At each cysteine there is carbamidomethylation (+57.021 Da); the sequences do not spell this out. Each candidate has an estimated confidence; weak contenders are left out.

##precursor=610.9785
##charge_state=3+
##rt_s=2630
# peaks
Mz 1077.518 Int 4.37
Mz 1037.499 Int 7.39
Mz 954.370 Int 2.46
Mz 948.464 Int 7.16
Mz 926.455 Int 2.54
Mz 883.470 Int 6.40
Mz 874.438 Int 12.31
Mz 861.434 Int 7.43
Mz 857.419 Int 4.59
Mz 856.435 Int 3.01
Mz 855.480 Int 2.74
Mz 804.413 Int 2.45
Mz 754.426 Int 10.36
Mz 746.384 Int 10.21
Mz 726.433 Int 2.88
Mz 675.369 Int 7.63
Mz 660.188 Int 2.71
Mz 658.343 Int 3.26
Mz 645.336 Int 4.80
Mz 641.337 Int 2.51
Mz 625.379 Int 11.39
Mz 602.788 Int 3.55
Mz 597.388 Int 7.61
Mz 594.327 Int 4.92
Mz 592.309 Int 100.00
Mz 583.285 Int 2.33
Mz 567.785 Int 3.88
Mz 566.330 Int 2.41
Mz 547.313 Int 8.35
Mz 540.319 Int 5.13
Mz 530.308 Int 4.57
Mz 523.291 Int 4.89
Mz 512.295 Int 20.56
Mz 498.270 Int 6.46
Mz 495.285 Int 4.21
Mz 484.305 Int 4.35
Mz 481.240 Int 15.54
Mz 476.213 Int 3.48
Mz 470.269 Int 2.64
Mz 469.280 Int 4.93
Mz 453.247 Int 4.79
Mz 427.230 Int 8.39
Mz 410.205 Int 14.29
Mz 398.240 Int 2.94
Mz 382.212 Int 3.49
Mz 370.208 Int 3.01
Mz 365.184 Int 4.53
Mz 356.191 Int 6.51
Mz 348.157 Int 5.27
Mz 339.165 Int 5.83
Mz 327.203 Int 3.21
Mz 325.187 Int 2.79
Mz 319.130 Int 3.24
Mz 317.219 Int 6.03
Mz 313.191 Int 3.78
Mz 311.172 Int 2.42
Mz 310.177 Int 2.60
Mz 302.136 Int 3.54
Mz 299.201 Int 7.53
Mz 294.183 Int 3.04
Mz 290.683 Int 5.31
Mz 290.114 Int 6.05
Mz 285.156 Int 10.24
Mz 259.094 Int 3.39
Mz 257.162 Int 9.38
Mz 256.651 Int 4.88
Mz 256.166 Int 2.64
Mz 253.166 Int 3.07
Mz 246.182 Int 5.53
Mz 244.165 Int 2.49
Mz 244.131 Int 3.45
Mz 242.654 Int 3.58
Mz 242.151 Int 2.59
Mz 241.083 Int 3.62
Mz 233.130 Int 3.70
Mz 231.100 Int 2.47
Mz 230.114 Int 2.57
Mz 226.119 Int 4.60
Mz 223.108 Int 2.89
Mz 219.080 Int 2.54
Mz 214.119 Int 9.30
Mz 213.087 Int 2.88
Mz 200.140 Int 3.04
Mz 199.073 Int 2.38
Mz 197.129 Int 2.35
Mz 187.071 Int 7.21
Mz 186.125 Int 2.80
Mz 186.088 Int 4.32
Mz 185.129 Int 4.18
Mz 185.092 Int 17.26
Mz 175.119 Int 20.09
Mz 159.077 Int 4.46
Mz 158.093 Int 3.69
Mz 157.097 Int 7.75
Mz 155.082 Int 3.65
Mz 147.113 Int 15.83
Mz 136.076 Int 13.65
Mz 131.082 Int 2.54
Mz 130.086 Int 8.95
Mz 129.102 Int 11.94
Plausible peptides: {"LRNQLEESGEQTEAVK": 0.99}
Modifications: none | Chemical formula: C75H127N23O30 | Mass error: +1.0 ppm | Explained intensity: 25% | Protein: MYOsin heavy chain structural genes (myo-5, Q21000) | Protein's organism: Caenorhabditis elegans
Annotation: 129.102 (y1-H2O); 130.086 (y1-NH3); 147.113 (y1); 246.182 (y2); 253.166 (b2-NH3); 256.651 (b4^2); 302.136 (TEA internal); 313.191 (b5^2); 317.219 (y3); 356.191 (NQL internal); 512.295 (b4); 547.313 (y5); 597.388 (a5); 625.379 (b5); 658.343 (y6-NH3); 675.369 (y6); 754.426 (b6); 804.413 (y7); 861.434 (y8); 883.470 (b7); 948.464 (y9); 1077.518 (y10)

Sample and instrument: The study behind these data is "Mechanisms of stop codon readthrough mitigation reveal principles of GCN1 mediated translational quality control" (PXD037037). Organisms in this study: Caenorhabditis elegans and Homo sapiens. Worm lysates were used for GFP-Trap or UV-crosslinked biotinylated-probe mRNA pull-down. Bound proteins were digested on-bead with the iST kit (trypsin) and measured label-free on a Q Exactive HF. Protein digestion was performed with trypsin. MS instrument: Q Exactive HF | fragmentation: HCD.